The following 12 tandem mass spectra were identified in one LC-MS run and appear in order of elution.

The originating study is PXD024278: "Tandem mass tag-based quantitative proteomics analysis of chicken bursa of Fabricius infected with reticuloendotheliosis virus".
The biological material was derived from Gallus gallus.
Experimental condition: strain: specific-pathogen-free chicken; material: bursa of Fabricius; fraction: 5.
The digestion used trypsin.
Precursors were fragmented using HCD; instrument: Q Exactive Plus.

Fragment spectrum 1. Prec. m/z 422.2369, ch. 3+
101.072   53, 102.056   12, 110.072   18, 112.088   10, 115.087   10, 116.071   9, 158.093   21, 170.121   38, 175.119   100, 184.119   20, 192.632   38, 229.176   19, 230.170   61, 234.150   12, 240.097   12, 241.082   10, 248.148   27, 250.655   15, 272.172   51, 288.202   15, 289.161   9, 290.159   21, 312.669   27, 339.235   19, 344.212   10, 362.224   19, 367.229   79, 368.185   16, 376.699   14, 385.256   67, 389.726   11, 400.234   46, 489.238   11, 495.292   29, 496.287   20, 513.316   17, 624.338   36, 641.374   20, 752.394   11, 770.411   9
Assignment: (+229.16)-HQEQQPLR [99%]
Molecular formula: C51[13C]4H90N17[15N]O16
Calculated monoisotopic mass: 1263.6887 Da
Precursor mass error: +0.2 ppm
Assigned peaks: {"101.072": "imm(Q)", "102.056": "imm(E)", "110.072": "imm(H)", "112.088": "imm(R-NH3)", "158.093": "y1-NH3", "175.119": "y1", "184.119": "b1^2+", "230.170": "cleaved tag", "248.148": "b2^2+", "288.202": "y2", "312.669": "b3^2+", "339.235": "a1", "367.229": "b1", "368.185": "b4-NH3^2+", "376.699": "b4^2+", "385.256": "y3", "495.292": "b2", "496.287": "y4-NH3", "513.316": "y4", "641.374": "y5", "752.394": "b4", "770.411": "y6"}

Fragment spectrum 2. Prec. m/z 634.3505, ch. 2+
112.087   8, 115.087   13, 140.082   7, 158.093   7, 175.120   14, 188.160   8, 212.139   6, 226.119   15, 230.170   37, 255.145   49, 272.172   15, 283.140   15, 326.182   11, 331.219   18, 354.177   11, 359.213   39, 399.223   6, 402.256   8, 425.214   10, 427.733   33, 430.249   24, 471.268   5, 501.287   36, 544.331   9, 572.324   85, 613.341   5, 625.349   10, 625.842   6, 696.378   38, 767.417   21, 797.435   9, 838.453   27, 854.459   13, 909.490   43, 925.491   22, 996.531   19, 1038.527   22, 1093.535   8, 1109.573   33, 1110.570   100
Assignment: (+229.16)-EAAAPQGAAPR [99%]
Molecular formula: C51[13C]4H91N16[15N]O17
Calculated monoisotopic mass: 1266.6883 Da
Precursor mass error: -1.5 ppm
Assigned peaks: {"112.087": "imm(R-NH3)", "158.093": "y1-NH3", "175.120": "y1", "226.119": "internal PQ", "230.170": "cleaved tag", "255.145": "y2-NH3", "272.172": "y2", "283.140": "internal PQG", "326.182": "y3-NH3", "331.219": "a1", "354.177": "internal APQG", "359.213": "b1", "402.256": "a2", "425.214": "internal PQGAA", "430.249": "b2", "471.268": "y5", "501.287": "b3", "544.331": "a4", "572.324": "b4", "625.349": "parent-H2O^2+", "625.842": "parent-NH3^2+", "696.378": "y7", "767.417": "y8", "797.435": "b6", "838.453": "y9", "854.459": "b7", "909.490": "y10", "925.491": "b8", "996.531": "b9"}

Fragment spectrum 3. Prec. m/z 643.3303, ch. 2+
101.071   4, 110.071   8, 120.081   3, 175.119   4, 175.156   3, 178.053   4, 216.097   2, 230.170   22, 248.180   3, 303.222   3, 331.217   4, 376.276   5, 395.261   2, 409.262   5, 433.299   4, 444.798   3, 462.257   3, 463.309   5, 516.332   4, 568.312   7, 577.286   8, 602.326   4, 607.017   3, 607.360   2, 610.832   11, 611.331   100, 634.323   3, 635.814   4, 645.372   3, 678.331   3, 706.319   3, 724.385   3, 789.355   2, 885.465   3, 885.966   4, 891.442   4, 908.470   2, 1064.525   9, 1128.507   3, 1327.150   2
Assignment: (+229.16)-TMDEM(+15.99)GK(+229.16) [90%]
Molecular formula: C47[13C]8H94N10[15N]2O18S2
Calculated monoisotopic mass: 1284.6460 Da
Precursor mass error: +0.1 ppm
Assigned peaks: {"230.170": "cleaved tag", "303.222": "a1", "331.217": "b1", "376.276": "y1", "433.299": "y2", "462.257": "b2", "516.332": "y3-CH4SO", "577.286": "b3", "611.331": "parent-CH4SO^2+", "634.323": "parent-H2O^2+", "645.372": "y4-CH4SO", "678.331": "a4", "706.319": "b4", "891.442": "y6-CH4SO"}

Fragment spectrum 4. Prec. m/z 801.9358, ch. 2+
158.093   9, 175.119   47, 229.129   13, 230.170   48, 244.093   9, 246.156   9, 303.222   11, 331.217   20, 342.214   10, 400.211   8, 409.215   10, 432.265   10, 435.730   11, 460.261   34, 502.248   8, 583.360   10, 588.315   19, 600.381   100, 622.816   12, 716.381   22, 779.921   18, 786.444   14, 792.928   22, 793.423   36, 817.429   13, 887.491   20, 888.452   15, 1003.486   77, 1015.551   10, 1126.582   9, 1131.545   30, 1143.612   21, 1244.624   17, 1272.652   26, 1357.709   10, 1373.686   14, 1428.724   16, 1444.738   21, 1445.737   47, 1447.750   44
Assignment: (+229.16)-TEQQTADQLLAR [99%]
Molecular formula: C64[13C]4H116N19[15N]O24
Calculated monoisotopic mass: 1601.8576 Da
Precursor mass error: -0.3 ppm
Assigned peaks: {"158.093": "y1-NH3", "175.119": "y1", "229.129": "y2-NH3", "230.170": "cleaved tag", "244.093": "internal DQ", "246.156": "y2", "303.222": "a1", "331.217": "b1", "342.214": "y3-NH3", "432.265": "a2", "460.261": "b2", "583.360": "y5-NH3", "588.315": "b3", "600.381": "y5", "716.381": "b4", "786.444": "y7", "792.928": "parent-H2O^2+", "793.423": "parent-NH3^2+", "817.429": "b5", "887.491": "y8", "888.452": "b6", "1003.486": "b7", "1015.551": "y9", "1126.582": "y10-NH3", "1131.545": "b8", "1143.612": "y10", "1244.624": "b9", "1272.652": "y11", "1357.709": "b10"}

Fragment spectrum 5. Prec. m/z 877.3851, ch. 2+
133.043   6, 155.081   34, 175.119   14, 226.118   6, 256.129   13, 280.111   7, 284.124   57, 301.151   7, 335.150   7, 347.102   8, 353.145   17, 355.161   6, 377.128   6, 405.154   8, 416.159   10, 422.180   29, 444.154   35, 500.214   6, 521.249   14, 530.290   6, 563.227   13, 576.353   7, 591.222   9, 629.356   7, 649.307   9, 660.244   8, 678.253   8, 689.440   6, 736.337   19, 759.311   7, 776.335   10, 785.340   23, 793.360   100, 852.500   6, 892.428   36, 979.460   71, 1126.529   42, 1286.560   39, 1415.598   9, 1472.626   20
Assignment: (+42.01)-AAPGEC(+57.02)FSVGSQVSC(+57.02)R [99%]
Molecular formula: C71H112N22O26S2
Calculated monoisotopic mass: 1752.7560 Da
Precursor mass error: -0.2 ppm
Assigned peaks: {"133.043": "imm(C(cam))", "155.081": "internal PG", "175.119": "y1", "226.118": "internal APG", "284.124": "internal PGE", "335.150": "y2", "347.102": "internal GEC(+57.02)", "355.161": "internal APGE", "405.154": "y3-NH3", "422.180": "y3", "444.154": "internal PGEC(+57.02)", "521.249": "y4", "591.222": "internal PGEC(+57.02)F", "649.307": "y5", "678.253": "internal PGEC(+57.02)FS", "736.337": "y6", "776.335": "y7-NH3", "785.340": "y14^2+", "793.360": "y7", "892.428": "y8", "979.460": "y9", "1126.529": "y10", "1286.560": "y11", "1415.598": "y12", "1472.626": "y13"}
Likely also present: (+229.16)-HYVVC(+57.02)C(+57.02)TPQNQYYLAEK(+229.16), charge 3, m/z 877.78; its peaks: b2 530.290, y3 576.353, b3 629.356, y4 689.440, y5 852.500

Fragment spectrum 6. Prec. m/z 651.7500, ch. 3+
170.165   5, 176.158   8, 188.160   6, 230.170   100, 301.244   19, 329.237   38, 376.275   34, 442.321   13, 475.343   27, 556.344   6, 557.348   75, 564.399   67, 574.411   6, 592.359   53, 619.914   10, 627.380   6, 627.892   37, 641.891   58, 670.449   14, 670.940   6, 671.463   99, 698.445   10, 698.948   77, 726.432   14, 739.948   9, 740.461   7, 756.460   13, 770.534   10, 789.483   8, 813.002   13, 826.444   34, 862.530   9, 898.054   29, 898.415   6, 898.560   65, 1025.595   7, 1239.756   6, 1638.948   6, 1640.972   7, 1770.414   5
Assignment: (+229.16)-VLDGPDK(+229.16)VPVVK(+229.16) [99%]
Molecular formula: C82[13C]12H160N17[15N]3O23
Calculated monoisotopic mass: 1952.2279 Da
Precursor mass error: +0.1 ppm
Assigned peaks: {"230.170": "cleaved tag", "301.244": "a1", "329.237": "b1", "376.275": "y1", "442.321": "b2", "475.343": "y2", "557.348": "b3", "564.399": "y6^2+", "574.411": "y3", "592.359": "b7^2+", "641.891": "b8^2+", "671.463": "y4", "698.948": "y9^2+", "739.948": "b10^2+", "756.460": "y10^2+", "770.534": "y5", "789.483": "b11^2+", "813.002": "y11^2+", "826.444": "b6"}

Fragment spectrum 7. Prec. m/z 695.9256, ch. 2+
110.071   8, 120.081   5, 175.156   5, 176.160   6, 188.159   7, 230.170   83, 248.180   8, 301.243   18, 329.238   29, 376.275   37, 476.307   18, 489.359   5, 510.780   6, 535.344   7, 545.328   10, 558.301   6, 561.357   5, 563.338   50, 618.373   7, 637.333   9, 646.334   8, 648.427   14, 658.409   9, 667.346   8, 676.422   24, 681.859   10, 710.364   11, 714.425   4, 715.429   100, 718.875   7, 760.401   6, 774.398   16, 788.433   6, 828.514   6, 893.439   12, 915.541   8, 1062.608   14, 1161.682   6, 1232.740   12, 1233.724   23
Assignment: (+229.16)-VFSIPGGQK(+229.16) [99%]
Molecular formula: C59[13C]8H109N13[15N]2O16
Calculated monoisotopic mass: 1389.8386 Da
Precursor mass error: -1.4 ppm
Assigned peaks: {"120.081": "imm(F)", "230.170": "cleaved tag", "301.243": "a1", "329.238": "b1", "376.275": "y1", "476.307": "b2", "535.344": "a3", "545.328": "b3-H2O", "561.357": "y3", "563.338": "b3", "618.373": "y4", "648.427": "a4", "658.409": "b4-H2O", "676.422": "b4", "715.429": "y5", "828.514": "y6", "915.541": "y7", "1062.608": "y8"}

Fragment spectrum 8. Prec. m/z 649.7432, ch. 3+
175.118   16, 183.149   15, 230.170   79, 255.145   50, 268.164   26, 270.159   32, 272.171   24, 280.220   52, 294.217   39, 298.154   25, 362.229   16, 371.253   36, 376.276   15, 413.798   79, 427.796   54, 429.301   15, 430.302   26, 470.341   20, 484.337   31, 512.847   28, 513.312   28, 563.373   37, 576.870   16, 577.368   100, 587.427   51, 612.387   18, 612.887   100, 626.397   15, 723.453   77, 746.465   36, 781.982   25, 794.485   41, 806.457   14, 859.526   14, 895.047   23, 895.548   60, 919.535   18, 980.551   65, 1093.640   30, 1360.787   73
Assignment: (+229.16)-K(+229.16)PGLLGEAPLGALPR [99%]
Molecular formula: C84[13C]8H157N21[15N]2O22
Calculated monoisotopic mass: 1946.2083 Da
Precursor mass error: -0.3 ppm
Assigned peaks: {"175.118": "y1", "230.170": "cleaved tag", "255.145": "y2-NH3", "268.164": "internal PGL", "272.171": "y2", "294.217": "b1^2+", "362.229": "y7^2+", "371.253": "b3^2+", "427.796": "b4^2+", "484.337": "b5^2+", "512.847": "b6^2+", "513.312": "y5", "577.368": "b7^2+", "587.427": "b1", "612.887": "b8^2+", "626.397": "y6", "723.453": "y7", "746.465": "b11^2+", "781.982": "b12^2+", "794.485": "y8", "980.551": "y10", "1093.640": "y11", "1360.787": "y14"}

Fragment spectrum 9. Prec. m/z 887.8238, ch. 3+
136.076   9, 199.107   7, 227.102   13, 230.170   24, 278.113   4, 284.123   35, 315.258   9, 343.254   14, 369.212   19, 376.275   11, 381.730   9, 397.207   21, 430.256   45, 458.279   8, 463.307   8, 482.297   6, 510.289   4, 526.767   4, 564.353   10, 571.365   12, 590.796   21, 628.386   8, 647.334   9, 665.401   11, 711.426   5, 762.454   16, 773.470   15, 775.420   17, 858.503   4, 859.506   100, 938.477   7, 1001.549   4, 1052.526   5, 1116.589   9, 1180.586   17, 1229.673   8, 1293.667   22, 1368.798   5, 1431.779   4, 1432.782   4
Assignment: (+229.16)-EVIGM(+15.99)YNQLPEGLIPPTTSK(+229.16) [99%]
Molecular formula: C114[13C]8H199N25[15N]2O36S
Calculated monoisotopic mass: 2660.4501 Da
Precursor mass error: -0.2 ppm
Assigned peaks: {"136.076": "imm(Y)", "199.107": "internal PT", "227.102": "internal PE", "230.170": "cleaved tag", "278.113": "internal YN", "284.123": "internal PEG", "376.275": "y1", "381.730": "y5^2+", "397.207": "internal LPEG", "430.256": "y6^2+", "458.279": "b2", "463.307": "y2", "510.289": "internal PEGLI", "564.353": "y3", "571.365": "b3", "628.386": "b4", "665.401": "y4", "711.426": "b5-CH4SO", "762.454": "y5", "775.420": "b5", "859.506": "y6", "938.477": "b6", "1052.526": "b7", "1116.589": "b8-CH4SO", "1180.586": "b8", "1229.673": "b9-CH4SO", "1293.667": "b9", "1368.798": "y11"}

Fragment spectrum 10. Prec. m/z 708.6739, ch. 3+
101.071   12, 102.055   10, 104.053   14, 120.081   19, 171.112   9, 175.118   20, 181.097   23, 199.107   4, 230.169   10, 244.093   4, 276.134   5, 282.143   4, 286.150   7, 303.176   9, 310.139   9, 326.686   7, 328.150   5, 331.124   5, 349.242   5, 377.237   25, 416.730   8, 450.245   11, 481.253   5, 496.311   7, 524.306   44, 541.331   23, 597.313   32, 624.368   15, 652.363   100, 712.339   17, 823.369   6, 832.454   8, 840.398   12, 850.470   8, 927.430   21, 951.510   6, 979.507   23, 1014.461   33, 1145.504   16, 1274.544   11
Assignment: (+229.16)-FFQPTEMSSQDFFQR [99%]
Molecular formula: C94[13C]4H139N22[15N]O28S
Calculated monoisotopic mass: 2122.9985 Da
Precursor mass error: +0.6 ppm
Assigned peaks: {"101.071": "imm(Q)", "102.055": "imm(E)", "104.053": "imm(M)", "120.081": "imm(F)", "171.112": "internal PT-CO", "175.118": "y1", "181.097": "internal PT-H2O", "199.107": "internal PT", "230.169": "cleaved tag", "244.093": "internal QD", "276.134": "internal FQ", "286.150": "y2-NH3", "303.176": "y2", "310.139": "internal PTE-H2O", "328.150": "internal PTE", "331.124": "internal SQD", "349.242": "a1", "377.237": "b1", "450.245": "y3", "496.311": "a2", "524.306": "b2", "597.313": "y4", "624.368": "a3", "652.363": "b3", "712.339": "y5", "823.369": "y6-NH3", "832.454": "b5-H2O", "840.398": "y6", "850.470": "b5", "927.430": "y7", "951.510": "a6", "979.507": "b6", "1014.461": "y8", "1145.504": "y9", "1274.544": "y10"}

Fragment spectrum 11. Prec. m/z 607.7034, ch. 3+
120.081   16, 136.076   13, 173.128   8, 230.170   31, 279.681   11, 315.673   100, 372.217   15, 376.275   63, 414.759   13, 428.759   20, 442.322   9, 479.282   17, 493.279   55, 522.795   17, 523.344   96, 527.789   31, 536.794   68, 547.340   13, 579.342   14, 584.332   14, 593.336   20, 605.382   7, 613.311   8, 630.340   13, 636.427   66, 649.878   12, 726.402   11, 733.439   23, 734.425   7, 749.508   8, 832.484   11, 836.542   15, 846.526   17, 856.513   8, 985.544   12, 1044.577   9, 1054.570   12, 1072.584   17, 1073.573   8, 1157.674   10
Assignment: (+229.16)-REDILESILFK(+229.16) [99%]
Molecular formula: C78[13C]8H143N17[15N]2O23
Calculated monoisotopic mass: 1820.0813 Da
Precursor mass error: +3.9 ppm
Assigned peaks: {"120.081": "imm(F)", "230.170": "cleaved tag", "315.673": "b3^2+", "372.217": "b4^2+", "376.275": "y1", "428.759": "b5^2+", "479.282": "y10^3+", "493.279": "b6^2+", "523.344": "y2", "527.789": "b7-H2O^2+", "536.794": "b7^2+", "584.332": "b8-H2O^2+", "593.336": "b8^2+", "613.311": "b3-NH3", "630.340": "b3", "636.427": "y3", "649.878": "b9^2+", "726.402": "b4-NH3", "749.508": "y4", "836.542": "y5", "856.513": "b5", "985.544": "b6", "1054.570": "b7-H2O", "1072.584": "b7"}
Likely also present: (+229.16)-LVYQIIEDAGNK(+229.16), charge 3, m/z 607.69; its peaks: b2 442.322, y3 547.340, b3 605.382, b4 733.439, b5 846.526

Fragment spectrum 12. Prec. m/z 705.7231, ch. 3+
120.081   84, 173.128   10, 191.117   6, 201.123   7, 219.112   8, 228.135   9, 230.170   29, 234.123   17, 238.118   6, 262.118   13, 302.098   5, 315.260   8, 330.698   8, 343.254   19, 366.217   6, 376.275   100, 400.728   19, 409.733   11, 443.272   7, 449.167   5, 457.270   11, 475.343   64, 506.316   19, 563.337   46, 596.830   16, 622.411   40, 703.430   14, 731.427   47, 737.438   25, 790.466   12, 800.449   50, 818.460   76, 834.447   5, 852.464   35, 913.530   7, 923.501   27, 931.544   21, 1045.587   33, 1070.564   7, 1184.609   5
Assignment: (+229.16)-LYGPASINFADDFVK(+229.16) [99%]
Molecular formula: C94[13C]8H153N19[15N]2O27
Calculated monoisotopic mass: 2114.1454 Da
Precursor mass error: +1.0 ppm
Assigned peaks: {"120.081": "imm(F)", "173.128": "internal SI-CO", "191.117": "internal FA-CO", "201.123": "internal SI", "219.112": "internal FA", "228.135": "internal IN", "230.170": "cleaved tag", "234.123": "internal NF-CO", "262.118": "internal NF", "302.098": "internal ADD", "315.260": "a1", "343.254": "b1", "376.275": "y1", "449.167": "internal FADD", "475.343": "y2", "506.316": "b2", "563.337": "b3", "622.411": "y3", "703.430": "a5", "731.427": "b5", "737.438": "y4", "790.466": "a6", "800.449": "b6-H2O", "818.460": "b6", "834.447": "y5-H2O", "852.464": "y5", "913.530": "b7-H2O", "923.501": "y6", "931.544": "b7", "1045.587": "b8", "1070.564": "y7", "1184.609": "y8"}